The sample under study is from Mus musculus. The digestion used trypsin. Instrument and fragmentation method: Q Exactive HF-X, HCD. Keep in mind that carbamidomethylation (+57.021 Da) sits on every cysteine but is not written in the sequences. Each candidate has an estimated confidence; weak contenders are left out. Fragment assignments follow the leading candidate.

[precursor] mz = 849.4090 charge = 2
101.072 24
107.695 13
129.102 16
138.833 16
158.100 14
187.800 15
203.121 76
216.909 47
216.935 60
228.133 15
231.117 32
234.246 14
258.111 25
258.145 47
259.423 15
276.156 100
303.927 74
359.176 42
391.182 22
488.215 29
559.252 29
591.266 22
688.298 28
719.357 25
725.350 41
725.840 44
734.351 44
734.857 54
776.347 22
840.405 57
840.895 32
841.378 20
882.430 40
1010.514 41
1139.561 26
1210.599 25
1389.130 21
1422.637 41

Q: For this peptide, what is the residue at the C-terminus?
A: Lysine, written K.

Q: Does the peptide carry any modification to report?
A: The answer is no.

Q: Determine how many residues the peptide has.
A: Peptide length = 14 residues.

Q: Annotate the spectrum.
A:
276.156: y2+
391.182: y3+
591.266: y5+
719.357: y6+
882.430: y7+
1010.514: y8+
1139.561: y9+
1210.599: y10+
734.351: y12++
231.117: b2+
359.176: b3+
488.215: b4+
559.252: b5+
688.298: b6+
1422.637: b12+
776.347: b13++
129.102: y1-H2O+
258.145: y2-H2O+
725.350: y12-H2O++
725.840: y12-NH3++
203.121: a2+
840.405: precursor-H2O++
840.895: precursor-NH3++
228.133: VQ internal
258.111: QE internal
101.072: imm. Q
734.857: y12++ iso1

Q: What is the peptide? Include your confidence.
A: MVQEAEKYKAEDEK (prob. 99%)

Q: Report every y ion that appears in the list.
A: y2, y3, y5, y6, y7, y8, y9, y10 and y12.